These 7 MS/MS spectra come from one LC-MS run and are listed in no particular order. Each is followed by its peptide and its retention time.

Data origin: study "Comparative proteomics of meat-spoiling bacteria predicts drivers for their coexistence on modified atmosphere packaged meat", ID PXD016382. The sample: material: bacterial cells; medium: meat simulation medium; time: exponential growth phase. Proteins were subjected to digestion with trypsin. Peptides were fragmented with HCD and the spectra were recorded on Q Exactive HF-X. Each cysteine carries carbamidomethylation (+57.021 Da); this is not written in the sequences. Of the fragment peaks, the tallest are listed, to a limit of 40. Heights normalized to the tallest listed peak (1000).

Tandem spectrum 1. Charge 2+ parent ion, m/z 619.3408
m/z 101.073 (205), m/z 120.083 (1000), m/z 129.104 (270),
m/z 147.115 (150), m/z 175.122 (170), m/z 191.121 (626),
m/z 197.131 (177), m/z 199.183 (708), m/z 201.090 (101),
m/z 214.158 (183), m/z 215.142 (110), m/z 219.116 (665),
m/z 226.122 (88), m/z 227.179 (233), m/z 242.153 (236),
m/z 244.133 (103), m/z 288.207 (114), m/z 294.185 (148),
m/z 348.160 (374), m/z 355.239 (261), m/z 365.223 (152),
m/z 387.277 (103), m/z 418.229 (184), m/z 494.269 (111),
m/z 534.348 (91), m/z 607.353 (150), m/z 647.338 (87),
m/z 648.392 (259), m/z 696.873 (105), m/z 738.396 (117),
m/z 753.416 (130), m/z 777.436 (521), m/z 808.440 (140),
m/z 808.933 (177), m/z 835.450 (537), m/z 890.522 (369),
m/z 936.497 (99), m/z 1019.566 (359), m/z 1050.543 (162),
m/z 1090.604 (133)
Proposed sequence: FAEIENFVIR
Posterior probability: 0.99
Next best: n/a
What each peak is:
m/z 101.073 (205) = ?, m/z 120.083 (1000) = immonium F, m/z 129.104 (270) = ?,
m/z 147.115 (150) = ?, m/z 175.122 (170) = y1, m/z 191.121 (626) = a2,
m/z 197.131 (177) = ?, m/z 199.183 (708) = ?, m/z 201.090 (101) = int(AE),
m/z 214.158 (183) = ?, m/z 215.142 (110) = ?, m/z 219.116 (665) = b2,
m/z 226.122 (88) = ?, m/z 227.179 (233) = ?, m/z 242.153 (236) = ?,
m/z 244.133 (103) = ?, m/z 288.207 (114) = y2, m/z 294.185 (148) = ?,
m/z 348.160 (374) = b3, m/z 355.239 (261) = ?, m/z 365.223 (152) = ?,
m/z 387.277 (103) = y3, m/z 418.229 (184) = ?, m/z 494.269 (111) = ?,
m/z 534.348 (91) = y4, m/z 607.353 (150) = ?, m/z 647.338 (87) = ?,
m/z 648.392 (259) = y5, m/z 696.873 (105) = ?, m/z 738.396 (117) = ?,
m/z 753.416 (130) = ?, m/z 777.436 (521) = y6, m/z 808.440 (140) = ?,
m/z 808.933 (177) = ?, m/z 835.450 (537) = ?, m/z 890.522 (369) = y7,
m/z 936.497 (99) = ?, m/z 1019.566 (359) = y8, m/z 1050.543 (162) = ?,
m/z 1090.604 (133) = y9
Eluted at 55.6 min

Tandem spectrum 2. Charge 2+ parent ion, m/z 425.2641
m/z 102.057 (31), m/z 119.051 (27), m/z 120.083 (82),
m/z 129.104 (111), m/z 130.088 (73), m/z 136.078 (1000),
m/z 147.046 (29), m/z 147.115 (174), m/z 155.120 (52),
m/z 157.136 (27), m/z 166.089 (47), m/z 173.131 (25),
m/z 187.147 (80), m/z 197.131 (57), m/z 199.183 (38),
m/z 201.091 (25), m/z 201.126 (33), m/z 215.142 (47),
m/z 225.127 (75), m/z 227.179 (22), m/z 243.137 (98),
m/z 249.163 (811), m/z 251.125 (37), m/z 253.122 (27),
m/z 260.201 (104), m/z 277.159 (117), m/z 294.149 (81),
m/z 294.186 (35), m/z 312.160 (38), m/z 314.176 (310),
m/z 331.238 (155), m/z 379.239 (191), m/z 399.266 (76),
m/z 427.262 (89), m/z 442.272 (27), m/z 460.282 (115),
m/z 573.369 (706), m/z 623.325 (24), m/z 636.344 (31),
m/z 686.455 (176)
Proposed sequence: YILEAIK
Posterior probability: 0.90
Next best: YILEALK, probability 0.05
What each peak is (first sequence):
m/z 102.057 (31) = immonium E, m/z 119.051 (27) = ?, m/z 120.083 (82) = ?,
m/z 129.104 (111) = y1-H2O, m/z 130.088 (73) = y1-NH3, m/z 136.078 (1000) = immonium Y,
m/z 147.046 (29) = ?, m/z 147.115 (174) = y1, m/z 155.120 (52) = ?,
m/z 157.136 (27) = ?, m/z 166.089 (47) = ?, m/z 173.131 (25) = ?,
m/z 187.147 (80) = ?, m/z 197.131 (57) = ?, m/z 199.183 (38) = int(IL-CO),
m/z 201.091 (25) = int(EA), m/z 201.126 (33) = ?, m/z 215.142 (47) = int(LE-CO),
m/z 225.127 (75) = int(LE-H2O), m/z 227.179 (22) = int(IL), m/z 243.137 (98) = int(LE),
m/z 249.163 (811) = a2, m/z 251.125 (37) = ?, m/z 253.122 (27) = ?,
m/z 260.201 (104) = y2, m/z 277.159 (117) = b2, m/z 294.149 (81) = ?,
m/z 294.186 (35) = ?, m/z 312.160 (38) = ?, m/z 314.176 (310) = int(LEA),
m/z 331.238 (155) = y3, m/z 379.239 (191) = ?, m/z 399.266 (76) = ?,
m/z 427.262 (89) = int(ILEA), m/z 442.272 (27) = y4-H2O, m/z 460.282 (115) = y4,
m/z 573.369 (706) = y5, m/z 623.325 (24) = ?, m/z 636.344 (31) = ?,
m/z 686.455 (176) = y6
Eluted at 45.5 min

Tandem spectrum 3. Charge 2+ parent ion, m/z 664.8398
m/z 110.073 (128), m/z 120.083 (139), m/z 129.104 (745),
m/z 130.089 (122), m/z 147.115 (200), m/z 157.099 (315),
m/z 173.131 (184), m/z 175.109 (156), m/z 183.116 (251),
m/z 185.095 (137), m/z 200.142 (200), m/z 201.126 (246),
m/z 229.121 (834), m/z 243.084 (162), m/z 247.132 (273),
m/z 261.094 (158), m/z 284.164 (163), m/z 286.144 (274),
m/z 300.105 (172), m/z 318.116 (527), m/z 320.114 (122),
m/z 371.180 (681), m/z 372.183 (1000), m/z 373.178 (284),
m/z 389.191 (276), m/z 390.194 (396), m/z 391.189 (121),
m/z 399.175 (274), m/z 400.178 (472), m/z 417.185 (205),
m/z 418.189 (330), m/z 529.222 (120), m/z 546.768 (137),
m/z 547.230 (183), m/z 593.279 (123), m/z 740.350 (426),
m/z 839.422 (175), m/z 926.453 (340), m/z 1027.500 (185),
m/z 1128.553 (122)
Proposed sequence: LSTTSVFNNSMK
Posterior probability: 0.99
Next best: n/a
What each peak is:
m/z 110.073 (128) = ?, m/z 120.083 (139) = immonium F, m/z 129.104 (745) = y1-H2O,
m/z 130.089 (122) = y1-NH3, m/z 147.115 (200) = y1, m/z 157.099 (315) = ?,
m/z 173.131 (184) = a2, m/z 175.109 (156) = ?, m/z 183.116 (251) = b2-H2O,
m/z 185.095 (137) = ?, m/z 200.142 (200) = ?, m/z 201.126 (246) = b2,
m/z 229.121 (834) = ?, m/z 243.084 (162) = ?, m/z 247.132 (273) = ?,
m/z 261.094 (158) = ?, m/z 284.164 (163) = b3-H2O, m/z 286.144 (274) = ?,
m/z 300.105 (172) = ?, m/z 318.116 (527) = ?, m/z 320.114 (122) = ?,
m/z 371.180 (681) = ?, m/z 372.183 (1000) = ?, m/z 373.178 (284) = ?,
m/z 389.191 (276) = ?, m/z 390.194 (396) = ?, m/z 391.189 (121) = ?,
m/z 399.175 (274) = ?, m/z 400.178 (472) = ?, m/z 417.185 (205) = ?,
m/z 418.189 (330) = ?, m/z 529.222 (120) = ?, m/z 546.768 (137) = ?,
m/z 547.230 (183) = ?, m/z 593.279 (123) = y5, m/z 740.350 (426) = y6,
m/z 839.422 (175) = y7, m/z 926.453 (340) = y8, m/z 1027.500 (185) = y9,
m/z 1128.553 (122) = y10
Eluted at 43.6 min

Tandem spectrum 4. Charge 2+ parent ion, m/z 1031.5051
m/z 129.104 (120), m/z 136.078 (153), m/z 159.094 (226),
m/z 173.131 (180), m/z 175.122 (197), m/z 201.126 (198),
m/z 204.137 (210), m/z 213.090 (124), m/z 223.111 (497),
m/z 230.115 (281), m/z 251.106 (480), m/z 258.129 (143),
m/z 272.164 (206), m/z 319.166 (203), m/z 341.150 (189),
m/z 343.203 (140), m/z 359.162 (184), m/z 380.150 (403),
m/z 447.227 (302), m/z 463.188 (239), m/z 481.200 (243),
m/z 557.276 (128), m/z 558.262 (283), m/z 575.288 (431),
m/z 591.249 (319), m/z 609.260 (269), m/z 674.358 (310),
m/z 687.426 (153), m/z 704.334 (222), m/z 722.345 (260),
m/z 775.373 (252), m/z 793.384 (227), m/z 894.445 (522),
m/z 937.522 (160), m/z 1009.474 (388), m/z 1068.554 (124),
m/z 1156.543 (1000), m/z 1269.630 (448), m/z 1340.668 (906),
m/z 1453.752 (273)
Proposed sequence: SYETQIAIFDGYVQQDGK
Posterior probability: 0.99
Next best: n/a
What each peak is:
m/z 129.104 (120) = y1-H2O, m/z 136.078 (153) = immonium Y, m/z 159.094 (226) = ?,
m/z 173.131 (180) = ?, m/z 175.122 (197) = ?, m/z 201.126 (198) = ?,
m/z 204.137 (210) = y2, m/z 213.090 (124) = ?, m/z 223.111 (497) = a2,
m/z 230.115 (281) = int(TQ), m/z 251.106 (480) = b2, m/z 258.129 (143) = ?,
m/z 272.164 (206) = ?, m/z 319.166 (203) = y3, m/z 341.150 (189) = int(ETQ-H2O),
m/z 343.203 (140) = int(TQI), m/z 359.162 (184) = int(ETQ), m/z 380.150 (403) = b3,
m/z 447.227 (302) = y4, m/z 463.188 (239) = b4-H2O, m/z 481.200 (243) = b4,
m/z 557.276 (128) = y5-H2O, m/z 558.262 (283) = y5-NH3, m/z 575.288 (431) = y5,
m/z 591.249 (319) = b5-H2O, m/z 609.260 (269) = b5, m/z 674.358 (310) = y6,
m/z 687.426 (153) = ?, m/z 704.334 (222) = b6-H2O, m/z 722.345 (260) = b6,
m/z 775.373 (252) = b7-H2O, m/z 793.384 (227) = b7, m/z 894.445 (522) = y8,
m/z 937.522 (160) = ?, m/z 1009.474 (388) = y9, m/z 1068.554 (124) = ?,
m/z 1156.543 (1000) = y10, m/z 1269.630 (448) = y11, m/z 1340.668 (906) = y12,
m/z 1453.752 (273) = y13
Eluted at 55.8 min

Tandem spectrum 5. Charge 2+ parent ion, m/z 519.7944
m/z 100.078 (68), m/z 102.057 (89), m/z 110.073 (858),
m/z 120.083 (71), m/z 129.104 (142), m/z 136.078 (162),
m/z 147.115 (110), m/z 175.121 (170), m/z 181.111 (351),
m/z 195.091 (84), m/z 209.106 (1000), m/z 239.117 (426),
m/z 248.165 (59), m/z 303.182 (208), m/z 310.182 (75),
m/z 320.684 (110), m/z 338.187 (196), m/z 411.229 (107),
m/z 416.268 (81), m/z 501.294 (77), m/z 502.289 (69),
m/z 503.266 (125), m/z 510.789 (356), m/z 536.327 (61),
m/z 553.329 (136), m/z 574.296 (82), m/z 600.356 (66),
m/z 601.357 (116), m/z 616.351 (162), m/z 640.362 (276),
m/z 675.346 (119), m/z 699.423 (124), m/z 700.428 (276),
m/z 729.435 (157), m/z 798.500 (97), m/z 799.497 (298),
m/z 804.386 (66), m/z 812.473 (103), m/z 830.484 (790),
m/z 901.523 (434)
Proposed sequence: HATLIAEQR
Posterior probability: 0.99
Next best: n/a
What each peak is:
m/z 100.078 (68) = ?, m/z 102.057 (89) = immonium E, m/z 110.073 (858) = immonium H,
m/z 120.083 (71) = ?, m/z 129.104 (142) = ?, m/z 136.078 (162) = ?,
m/z 147.115 (110) = ?, m/z 175.121 (170) = y1, m/z 181.111 (351) = a2,
m/z 195.091 (84) = ?, m/z 209.106 (1000) = b2, m/z 239.117 (426) = ?,
m/z 248.165 (59) = ?, m/z 303.182 (208) = y2, m/z 310.182 (75) = ?,
m/z 320.684 (110) = ?, m/z 338.187 (196) = ?, m/z 411.229 (107) = ?,
m/z 416.268 (81) = ?, m/z 501.294 (77) = ?, m/z 502.289 (69) = ?,
m/z 503.266 (125) = y4, m/z 510.789 (356) = precursor-H2O++, m/z 536.327 (61) = b5,
m/z 553.329 (136) = ?, m/z 574.296 (82) = ?, m/z 600.356 (66) = ?,
m/z 601.357 (116) = ?, m/z 616.351 (162) = y5, m/z 640.362 (276) = ?,
m/z 675.346 (119) = ?, m/z 699.423 (124) = ?, m/z 700.428 (276) = ?,
m/z 729.435 (157) = y6, m/z 798.500 (97) = ?, m/z 799.497 (298) = ?,
m/z 804.386 (66) = ?, m/z 812.473 (103) = y7-H2O, m/z 830.484 (790) = y7,
m/z 901.523 (434) = y8
Eluted at 28.1 min

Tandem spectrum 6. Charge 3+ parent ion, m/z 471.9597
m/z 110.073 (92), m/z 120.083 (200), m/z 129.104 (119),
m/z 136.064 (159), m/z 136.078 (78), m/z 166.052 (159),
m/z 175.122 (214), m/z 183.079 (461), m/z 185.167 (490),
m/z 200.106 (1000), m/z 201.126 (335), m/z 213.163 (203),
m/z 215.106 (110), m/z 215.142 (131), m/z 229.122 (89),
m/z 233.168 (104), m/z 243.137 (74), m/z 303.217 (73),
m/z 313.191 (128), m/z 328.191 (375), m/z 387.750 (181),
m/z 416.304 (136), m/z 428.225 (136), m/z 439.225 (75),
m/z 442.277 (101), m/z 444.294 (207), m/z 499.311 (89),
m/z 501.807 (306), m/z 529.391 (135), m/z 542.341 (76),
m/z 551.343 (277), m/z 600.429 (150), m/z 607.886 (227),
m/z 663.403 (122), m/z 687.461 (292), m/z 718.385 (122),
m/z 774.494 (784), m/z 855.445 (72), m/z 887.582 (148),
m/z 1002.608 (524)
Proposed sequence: AQLVDISSALLKR
Posterior probability: 0.99
Next best: n/a
What each peak is:
m/z 110.073 (92) = ?, m/z 120.083 (200) = ?, m/z 129.104 (119) = ?,
m/z 136.064 (159) = ?, m/z 136.078 (78) = ?, m/z 166.052 (159) = ?,
m/z 175.122 (214) = y1, m/z 183.079 (461) = b2-NH3, m/z 185.167 (490) = int(LV-CO),
m/z 200.106 (1000) = b2, m/z 201.126 (335) = int(IS), m/z 213.163 (203) = int(LV),
m/z 215.106 (110) = int(VD), m/z 215.142 (131) = ?, m/z 229.122 (89) = int(DI),
m/z 233.168 (104) = ?, m/z 243.137 (74) = ?, m/z 303.217 (73) = y2,
m/z 313.191 (128) = b3, m/z 328.191 (375) = int(LVD), m/z 387.750 (181) = y7++,
m/z 416.304 (136) = y3, m/z 428.225 (136) = ?, m/z 439.225 (75) = ?,
m/z 442.277 (101) = ?, m/z 444.294 (207) = y8++, m/z 499.311 (89) = ?,
m/z 501.807 (306) = y9++, m/z 529.391 (135) = y4, m/z 542.341 (76) = y10-H2O++,
m/z 551.343 (277) = y10++, m/z 600.429 (150) = y5, m/z 607.886 (227) = y11++,
m/z 663.403 (122) = y12-NH3++, m/z 687.461 (292) = y6, m/z 718.385 (122) = ?,
m/z 774.494 (784) = y7, m/z 855.445 (72) = ?, m/z 887.582 (148) = y8,
m/z 1002.608 (524) = y9
Eluted at 53.0 min

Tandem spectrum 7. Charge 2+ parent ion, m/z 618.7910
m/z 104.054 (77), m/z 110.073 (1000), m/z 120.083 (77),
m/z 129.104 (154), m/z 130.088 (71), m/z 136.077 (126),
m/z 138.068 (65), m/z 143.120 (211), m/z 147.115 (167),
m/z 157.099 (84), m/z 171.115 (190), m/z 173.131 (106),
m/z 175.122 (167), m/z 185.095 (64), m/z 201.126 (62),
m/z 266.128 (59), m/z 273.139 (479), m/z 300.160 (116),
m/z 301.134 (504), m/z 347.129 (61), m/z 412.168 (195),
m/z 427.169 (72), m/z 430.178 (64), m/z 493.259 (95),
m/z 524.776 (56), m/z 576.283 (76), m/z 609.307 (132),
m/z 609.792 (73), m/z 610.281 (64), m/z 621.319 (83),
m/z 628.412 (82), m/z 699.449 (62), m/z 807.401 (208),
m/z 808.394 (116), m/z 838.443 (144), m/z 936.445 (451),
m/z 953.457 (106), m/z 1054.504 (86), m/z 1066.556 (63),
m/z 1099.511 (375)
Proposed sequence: HYEWQGFNR
Posterior probability: 0.99
Next best: n/a
What each peak is:
m/z 104.054 (77) = ?, m/z 110.073 (1000) = immonium H, m/z 120.083 (77) = immonium F,
m/z 129.104 (154) = ?, m/z 130.088 (71) = ?, m/z 136.077 (126) = immonium Y,
m/z 138.068 (65) = ?, m/z 143.120 (211) = ?, m/z 147.115 (167) = ?,
m/z 157.099 (84) = ?, m/z 171.115 (190) = ?, m/z 173.131 (106) = ?,
m/z 175.122 (167) = y1, m/z 185.095 (64) = ?, m/z 201.126 (62) = ?,
m/z 266.128 (59) = ?, m/z 273.139 (479) = a2, m/z 300.160 (116) = ?,
m/z 301.134 (504) = b2, m/z 347.129 (61) = ?, m/z 412.168 (195) = b3-H2O,
m/z 427.169 (72) = ?, m/z 430.178 (64) = b3, m/z 493.259 (95) = y4,
m/z 524.776 (56) = ?, m/z 576.283 (76) = ?, m/z 609.307 (132) = ?,
m/z 609.792 (73) = ?, m/z 610.281 (64) = precursor-NH3++, m/z 621.319 (83) = y5,
m/z 628.412 (82) = ?, m/z 699.449 (62) = ?, m/z 807.401 (208) = y6,
m/z 808.394 (116) = ?, m/z 838.443 (144) = ?, m/z 936.445 (451) = y7,
m/z 953.457 (106) = ?, m/z 1054.504 (86) = ?, m/z 1066.556 (63) = ?,
m/z 1099.511 (375) = y8
Eluted at 40.6 min